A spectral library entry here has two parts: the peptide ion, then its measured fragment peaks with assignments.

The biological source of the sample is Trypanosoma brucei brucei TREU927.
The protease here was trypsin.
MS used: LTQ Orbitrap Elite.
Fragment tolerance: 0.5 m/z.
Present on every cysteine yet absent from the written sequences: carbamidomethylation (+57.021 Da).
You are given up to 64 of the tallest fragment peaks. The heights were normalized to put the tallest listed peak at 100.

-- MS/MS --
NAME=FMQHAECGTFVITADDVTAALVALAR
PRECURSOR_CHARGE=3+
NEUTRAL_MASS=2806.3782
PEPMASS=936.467
  m/z 359.4 intensidad 30 y3
  m/z 430.3 intensidad 46 y4
  m/z 529.5 intensidad 43 y5
  m/z 596.5 intensidad 21
  m/z 599.7 intensidad 17
  m/z 611.2 intensidad 18
  m/z 626.4 intensidad 20
  m/z 632.2 intensidad 26
  m/z 642.5 intensidad 62 y6
  m/z 702.4 intensidad 19
  m/z 713.5 intensidad 100 y7
  m/z 714.6 intensidad 45 y7 isotope
  m/z 744.4 intensidad 17 b6
  m/z 746.5 intensidad 19
  m/z 773.7 intensidad 20
  m/z 784.6 intensidad 73 y8
  m/z 788.7 intensidad 21
  m/z 791.8 intensidad 17
  m/z 797.6 intensidad 21 b14++
  m/z 854.9 intensidad 52 b15++
  m/z 885.7 intensidad 70 y9
  m/z 886.7 intensidad 26 y9 isotope
  m/z 887.8 intensidad 21
  m/z 904.1 intensidad 30
  m/z 912.4 intensidad 23 b16++
  m/z 914.3 intensidad 17
  m/z 918.8 intensidad 39
  m/z 921.8 intensidad 17
  m/z 948.6 intensidad 21
  m/z 953.4 intensidad 19
  m/z 962.7 intensidad 23
  m/z 984.6 intensidad 18 y10
  m/z 992.8 intensidad 27
  m/z 999.4 intensidad 18
  m/z 1003.6 intensidad 42 b18-H2O++
  m/z 1012.6 intensidad 37 b18++
  m/z 1014.5 intensidad 30
  m/z 1039.2 intensidad 54 b19-H2O++
  m/z 1048.3 intensidad 62 b19++
  m/z 1056.5 intensidad 20
  m/z 1075.0 intensidad 31
  m/z 1078.7 intensidad 23
  m/z 1083.9 intensidad 33 b20++
  m/z 1092.9 intensidad 27
  m/z 1132.4 intensidad 26
  m/z 1133.4 intensidad 51
  m/z 1140.2 intensidad 29 b21++
  m/z 1168.3 intensidad 17
  m/z 1181.1 intensidad 25
  m/z 1190.0 intensidad 56 b22++
  m/z 1211.7 intensidad 19
  m/z 1214.8 intensidad 42 y12
  m/z 1216.2 intensidad 61 b23-H2O++
  m/z 1222.8 intensidad 18
  m/z 1225.6 intensidad 50 b23++
  m/z 1263.9 intensidad 31
  m/z 1282.4 intensidad 26
  m/z 1308.0 intensidad 20
  m/z 1308.7 intensidad 27
  m/z 1376.9 intensidad 17
  m/z 1387.0 intensidad 35
  m/z 1421.8 intensidad 23 b12
  m/z 1547.1 intensidad 23
  m/z 1586.1 intensidad 19
Estimated probability: 0.99